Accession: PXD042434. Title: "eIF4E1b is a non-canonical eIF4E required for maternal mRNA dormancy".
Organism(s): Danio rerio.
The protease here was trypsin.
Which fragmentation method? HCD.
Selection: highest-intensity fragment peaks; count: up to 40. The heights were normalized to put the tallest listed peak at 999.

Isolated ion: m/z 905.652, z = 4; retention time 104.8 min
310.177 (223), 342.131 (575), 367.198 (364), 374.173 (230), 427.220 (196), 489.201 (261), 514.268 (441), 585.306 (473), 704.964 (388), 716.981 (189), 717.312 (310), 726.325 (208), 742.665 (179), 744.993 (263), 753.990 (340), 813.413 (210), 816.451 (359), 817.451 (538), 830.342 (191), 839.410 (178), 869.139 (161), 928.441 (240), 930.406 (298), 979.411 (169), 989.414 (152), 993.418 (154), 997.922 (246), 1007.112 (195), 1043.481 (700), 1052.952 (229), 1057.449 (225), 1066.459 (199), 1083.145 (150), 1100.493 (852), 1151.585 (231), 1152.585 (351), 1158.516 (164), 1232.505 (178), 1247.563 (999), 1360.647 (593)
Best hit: FPEDIDDESTTFHPEFSHQLFGDDEVAFGYK [99%]
Mods: none | Elemental formula: C165H223N37O56 | Explained intensity: 64% | Bonds covered: 16 of 30 | Stretches of unproven order: F1-E3, I5-D6, D7-S17, Y30-K31
Matched peaks: y11 = 1247.563; y10 = 1100.493; y9 = 1043.481; y12 = 1360.647; internal PED = 342.131; y5 = 585.306; y4 = 514.268; y3 = 367.198; b19 3+ = 753.990; b6 = 717.312; b4 = 489.201; b17 2+ = 997.922; y8 = 928.441; b3 = 374.173; b18-H2O 2+ = 1057.449; y2 = 310.177; y7 = 813.413; internal PEFSHQ = 726.325; b18 2+ = 1066.459; b11-H2O = 1232.505; b25 3+ = 979.411